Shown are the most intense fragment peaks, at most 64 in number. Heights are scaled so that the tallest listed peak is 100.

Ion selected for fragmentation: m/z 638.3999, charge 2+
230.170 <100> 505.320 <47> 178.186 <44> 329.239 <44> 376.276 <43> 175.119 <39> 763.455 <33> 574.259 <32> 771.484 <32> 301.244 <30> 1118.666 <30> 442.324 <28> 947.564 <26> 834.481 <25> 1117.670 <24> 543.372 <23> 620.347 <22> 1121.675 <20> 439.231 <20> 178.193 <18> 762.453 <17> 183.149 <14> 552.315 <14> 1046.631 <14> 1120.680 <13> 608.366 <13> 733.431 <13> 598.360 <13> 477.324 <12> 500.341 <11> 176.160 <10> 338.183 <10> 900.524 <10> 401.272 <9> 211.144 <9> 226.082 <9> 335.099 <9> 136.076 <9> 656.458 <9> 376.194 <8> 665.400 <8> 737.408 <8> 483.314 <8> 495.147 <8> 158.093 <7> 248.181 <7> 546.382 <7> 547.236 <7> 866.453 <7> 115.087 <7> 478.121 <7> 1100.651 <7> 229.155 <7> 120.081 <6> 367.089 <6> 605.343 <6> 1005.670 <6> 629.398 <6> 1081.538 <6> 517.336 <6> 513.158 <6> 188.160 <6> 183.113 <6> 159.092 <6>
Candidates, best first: {"[+229.1629]-VLTIDEK[+229.1629]": "high"}
Elemental formula: C52[13C]8H104N10[15N]2O17; Calculated mass: 1274.7851 Da; Mass error: +0.1 ppm; Share of listed intensity explained: 43%; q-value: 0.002; Cleavage: one end was not made by the enzyme; Order not fixed by the main ion series: none
Identified fragments: 230.17 [tag ion]; 301.24 [a1]; 329.24 [b1]; 376.28 [y1]; 442.32 [b2]; 505.32 [y2]; 543.37 [b3]; 620.35 [y3]; 629.40 [precursor-H2O^2+]; 656.46 [b4]; 733.43 [y4]; 771.48 [b5]; 834.48 [y5]; 900.52 [b6]; 947.56 [y6]

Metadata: Taxon: Homo sapiens. Peptides were generated by digestion with trypsin. Fragmentation was carried out by HCD, with Q Exactive as the instrument.